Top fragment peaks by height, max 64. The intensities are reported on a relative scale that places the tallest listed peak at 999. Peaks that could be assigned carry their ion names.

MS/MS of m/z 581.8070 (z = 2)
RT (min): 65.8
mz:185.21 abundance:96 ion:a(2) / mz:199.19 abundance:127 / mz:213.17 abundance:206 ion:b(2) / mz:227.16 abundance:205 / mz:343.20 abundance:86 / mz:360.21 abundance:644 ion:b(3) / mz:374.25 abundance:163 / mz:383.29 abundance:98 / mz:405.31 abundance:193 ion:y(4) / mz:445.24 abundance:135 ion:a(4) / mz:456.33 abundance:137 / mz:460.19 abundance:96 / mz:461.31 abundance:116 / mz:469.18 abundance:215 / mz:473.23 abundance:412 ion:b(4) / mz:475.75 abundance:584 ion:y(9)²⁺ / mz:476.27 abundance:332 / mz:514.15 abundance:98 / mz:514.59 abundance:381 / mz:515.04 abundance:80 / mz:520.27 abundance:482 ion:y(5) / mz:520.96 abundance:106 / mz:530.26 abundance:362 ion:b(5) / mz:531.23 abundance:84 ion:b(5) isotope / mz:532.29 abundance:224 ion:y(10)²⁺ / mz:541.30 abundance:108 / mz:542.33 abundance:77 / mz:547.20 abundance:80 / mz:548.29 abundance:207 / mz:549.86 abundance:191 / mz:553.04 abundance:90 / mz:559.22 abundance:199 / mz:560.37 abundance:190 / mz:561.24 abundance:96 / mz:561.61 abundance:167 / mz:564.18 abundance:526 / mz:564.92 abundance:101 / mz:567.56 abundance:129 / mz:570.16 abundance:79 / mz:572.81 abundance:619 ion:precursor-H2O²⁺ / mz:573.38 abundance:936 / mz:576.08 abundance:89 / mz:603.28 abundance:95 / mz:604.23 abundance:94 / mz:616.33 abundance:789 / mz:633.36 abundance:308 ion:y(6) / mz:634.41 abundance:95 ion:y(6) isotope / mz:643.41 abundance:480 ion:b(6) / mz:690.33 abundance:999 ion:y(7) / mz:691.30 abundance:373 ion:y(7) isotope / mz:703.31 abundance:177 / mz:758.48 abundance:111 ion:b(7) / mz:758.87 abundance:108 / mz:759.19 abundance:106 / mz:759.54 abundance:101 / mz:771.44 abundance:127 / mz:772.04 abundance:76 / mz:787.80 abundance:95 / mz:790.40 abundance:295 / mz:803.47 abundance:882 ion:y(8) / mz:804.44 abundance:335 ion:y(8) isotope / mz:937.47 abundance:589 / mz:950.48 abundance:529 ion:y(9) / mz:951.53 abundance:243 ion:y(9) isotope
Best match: VLM(ox)LGLDNSGK
Probability: 99%
Also possible: none in contention
Elemental formula: C49H87N13O17S
Precursor error: -5.9 ppm
Protein: ADP-ribosylation factor-like protein 3 (AB1Y20_022692, A0AB34JJJ3)
Location: 19-29
Precursor neutral mass: 1161.599 Da

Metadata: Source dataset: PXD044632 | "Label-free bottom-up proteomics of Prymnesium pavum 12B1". The sample derives from Prymnesium parvum. Recorded for this sample: strain: 12B1; material: lyophilized cell pellet; extract: tryptic peptides (urea/SDS lysate). The peptides result from digestion with trypsin. MS/MS on Orbitrap Fusion, fragmentation by CID. Fragment masses are of low resolution, good to about 0.5 m/z.